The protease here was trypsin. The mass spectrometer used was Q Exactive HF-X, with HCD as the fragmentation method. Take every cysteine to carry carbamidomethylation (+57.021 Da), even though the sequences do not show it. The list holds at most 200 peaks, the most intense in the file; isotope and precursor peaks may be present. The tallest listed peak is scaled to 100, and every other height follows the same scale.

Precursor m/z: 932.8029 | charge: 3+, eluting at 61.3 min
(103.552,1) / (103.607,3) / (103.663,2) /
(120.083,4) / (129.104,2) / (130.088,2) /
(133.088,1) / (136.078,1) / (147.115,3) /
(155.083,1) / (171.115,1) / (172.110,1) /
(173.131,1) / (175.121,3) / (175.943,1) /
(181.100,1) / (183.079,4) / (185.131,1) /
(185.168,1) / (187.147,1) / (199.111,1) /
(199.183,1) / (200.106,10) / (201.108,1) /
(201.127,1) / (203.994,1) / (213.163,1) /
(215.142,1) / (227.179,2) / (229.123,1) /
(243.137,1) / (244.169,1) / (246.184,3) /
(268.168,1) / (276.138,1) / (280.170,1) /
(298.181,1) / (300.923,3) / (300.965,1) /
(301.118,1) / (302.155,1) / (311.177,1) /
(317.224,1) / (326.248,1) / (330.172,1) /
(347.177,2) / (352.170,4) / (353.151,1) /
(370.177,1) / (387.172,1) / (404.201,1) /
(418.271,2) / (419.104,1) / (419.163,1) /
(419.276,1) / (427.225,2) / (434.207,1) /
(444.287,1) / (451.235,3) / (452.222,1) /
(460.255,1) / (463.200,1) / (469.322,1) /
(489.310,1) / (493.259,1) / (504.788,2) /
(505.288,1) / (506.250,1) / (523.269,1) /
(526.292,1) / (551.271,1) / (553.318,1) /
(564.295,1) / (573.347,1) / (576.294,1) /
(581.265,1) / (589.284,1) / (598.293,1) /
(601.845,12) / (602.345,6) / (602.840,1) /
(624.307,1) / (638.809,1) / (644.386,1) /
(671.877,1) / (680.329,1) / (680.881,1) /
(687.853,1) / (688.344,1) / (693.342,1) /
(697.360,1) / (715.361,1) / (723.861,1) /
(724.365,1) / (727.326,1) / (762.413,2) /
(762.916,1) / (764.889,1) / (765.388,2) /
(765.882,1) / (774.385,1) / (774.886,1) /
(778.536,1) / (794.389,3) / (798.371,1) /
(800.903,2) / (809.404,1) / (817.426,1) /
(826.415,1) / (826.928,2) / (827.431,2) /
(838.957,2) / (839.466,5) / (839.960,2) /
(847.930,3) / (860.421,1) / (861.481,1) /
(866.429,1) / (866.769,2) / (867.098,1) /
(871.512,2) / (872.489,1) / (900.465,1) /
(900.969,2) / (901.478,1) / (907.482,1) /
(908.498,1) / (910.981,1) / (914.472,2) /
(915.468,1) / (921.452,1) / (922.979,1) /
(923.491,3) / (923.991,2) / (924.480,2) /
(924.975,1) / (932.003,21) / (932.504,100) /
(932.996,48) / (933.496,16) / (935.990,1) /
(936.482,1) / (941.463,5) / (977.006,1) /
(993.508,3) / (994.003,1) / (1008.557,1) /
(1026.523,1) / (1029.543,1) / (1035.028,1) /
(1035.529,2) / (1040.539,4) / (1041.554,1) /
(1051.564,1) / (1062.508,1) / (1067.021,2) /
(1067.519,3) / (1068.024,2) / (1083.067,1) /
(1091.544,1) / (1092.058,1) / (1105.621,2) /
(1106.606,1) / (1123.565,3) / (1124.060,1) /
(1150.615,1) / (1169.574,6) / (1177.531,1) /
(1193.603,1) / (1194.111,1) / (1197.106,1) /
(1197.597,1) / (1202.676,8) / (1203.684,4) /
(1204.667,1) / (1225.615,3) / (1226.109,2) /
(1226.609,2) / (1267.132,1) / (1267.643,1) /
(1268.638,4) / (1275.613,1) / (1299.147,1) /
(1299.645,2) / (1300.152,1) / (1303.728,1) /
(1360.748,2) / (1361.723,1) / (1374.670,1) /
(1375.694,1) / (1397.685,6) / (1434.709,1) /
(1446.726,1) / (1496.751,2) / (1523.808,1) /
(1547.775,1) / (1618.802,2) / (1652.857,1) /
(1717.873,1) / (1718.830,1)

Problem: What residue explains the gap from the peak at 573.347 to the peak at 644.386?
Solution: The interval measures 71.039 and matches alanine (A), residue mass 71.037.

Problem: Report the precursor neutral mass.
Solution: The calculation (m/z − 1.00728) × 3 returns 2795.387 Da.

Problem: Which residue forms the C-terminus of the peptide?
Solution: Arginine, written R.

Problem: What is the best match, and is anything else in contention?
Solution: AQFGFLM[+15.9949]DAFEYGTPPHGGIALGLDR (confidence 99%)

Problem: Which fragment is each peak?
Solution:
* 120.083 = Imm-F
* 136.078 = Imm-Y
* 172.110 = a2
* 175.121 = y1
* 183.079 = b2-17
* 200.106 = b2
* 201.108 = b2 iso1
* 347.177 = b3
* 352.170 = FGF internal
* 387.172 = b4-17
* 404.201 = b4
* 460.255 = y4
* 504.788 = y10^2
* 505.288 = y10^2 iso1
* 551.271 = b5
* 553.318 = y11^2
* 573.347 = y5
* 601.845 = y12^2
* 602.345 = y12^2 iso1
* 644.386 = y6
* 671.877 = y14-18^2
* 680.881 = y14^2
* 762.413 = y15^2
* 762.916 = y15^2 iso1
* 826.928 = y16^2
* 827.431 = y16^2 iso1
* 866.429 = y24^3
* 866.769 = y24^3 iso1
* 867.098 = y24^3 iso2
* 871.512 = y9
* 900.465 = y17^2
* 900.969 = y17^2 iso1
* 901.478 = y17^2 iso2
* 935.990 = y18^2
* 993.508 = y19^2
* 994.003 = y19^2 iso1
* 1008.557 = y10
* 1035.028 = y20-64^2
* 1035.529 = y20-64^2 iso1
* 1067.021 = y20^2
* 1067.519 = y20^2 iso1
* 1068.024 = y20^2 iso2
* 1105.621 = y11
* 1123.565 = y21^2
* 1124.060 = y21^2 iso1
* 1197.106 = y22^2
* 1202.676 = y12
* 1203.684 = y12 iso1
* 1225.615 = y23^2
* 1226.109 = y23^2 iso1
* 1226.609 = y23^2 iso2
* 1299.147 = y24^2
* 1299.645 = y24^2 iso1
* 1300.152 = y24^2 iso2
* 1303.728 = y13
* 1360.748 = y14
* 1523.808 = y15
* 1652.857 = y16
Probable second peptide in the scan: GNPTVEVEVFTEAGGFGR [z=2] - b4 370.177, y5 493.259, y6 564.295, b6 598.293, y7 693.342, b7 697.360, y8 794.389, y9 941.463, y11 1169.574, y12 1268.638, y13 1397.685, y14 1496.751